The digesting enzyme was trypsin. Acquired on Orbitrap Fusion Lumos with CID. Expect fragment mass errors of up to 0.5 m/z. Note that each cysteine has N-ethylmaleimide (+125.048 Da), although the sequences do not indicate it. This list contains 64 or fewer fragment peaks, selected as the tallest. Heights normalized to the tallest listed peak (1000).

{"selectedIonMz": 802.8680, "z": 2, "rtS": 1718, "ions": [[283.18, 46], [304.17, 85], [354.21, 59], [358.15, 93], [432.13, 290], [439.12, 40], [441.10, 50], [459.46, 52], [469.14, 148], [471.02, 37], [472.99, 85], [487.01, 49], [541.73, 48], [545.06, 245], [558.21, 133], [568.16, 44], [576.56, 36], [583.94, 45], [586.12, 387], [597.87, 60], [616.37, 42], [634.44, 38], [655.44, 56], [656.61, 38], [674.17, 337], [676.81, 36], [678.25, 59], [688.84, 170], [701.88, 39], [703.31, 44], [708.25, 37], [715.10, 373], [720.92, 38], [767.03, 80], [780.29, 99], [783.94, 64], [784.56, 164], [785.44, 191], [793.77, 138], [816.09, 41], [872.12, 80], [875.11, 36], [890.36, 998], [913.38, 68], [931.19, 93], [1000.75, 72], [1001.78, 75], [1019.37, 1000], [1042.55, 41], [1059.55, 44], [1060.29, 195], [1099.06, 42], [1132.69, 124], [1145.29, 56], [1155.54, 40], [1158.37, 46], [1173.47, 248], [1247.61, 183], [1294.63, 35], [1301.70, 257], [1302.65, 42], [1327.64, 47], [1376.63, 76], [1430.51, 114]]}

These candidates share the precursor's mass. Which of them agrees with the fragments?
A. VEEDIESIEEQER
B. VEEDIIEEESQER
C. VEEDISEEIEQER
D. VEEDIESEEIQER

D
Ion matches (b and y): 15 for A, 13 for B, 15 for C and 19 for D.

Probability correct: 99%
Labelled peaks: y2 at 304.17, b3 at 358.15, y3 at 432.13, b4 at 472.99, y4 at 545.06, a5 at 558.21, b5-H2O at 568.16, b5 at 586.12, y5 at 674.17, y11²⁺ at 688.84, b6 at 715.10, y6-H2O at 785.44, prec-H2O²⁺ at 793.77, y7 at 890.36, b8-H2O at 913.38, b8 at 931.19, y8 at 1019.37, b9 at 1060.29, y9 at 1132.69, b10-H2O at 1155.54, b10 at 1173.47, y10 at 1247.61, b11 at 1301.70, b11 M+1 at 1302.65, y11 at 1376.63, b12 at 1430.51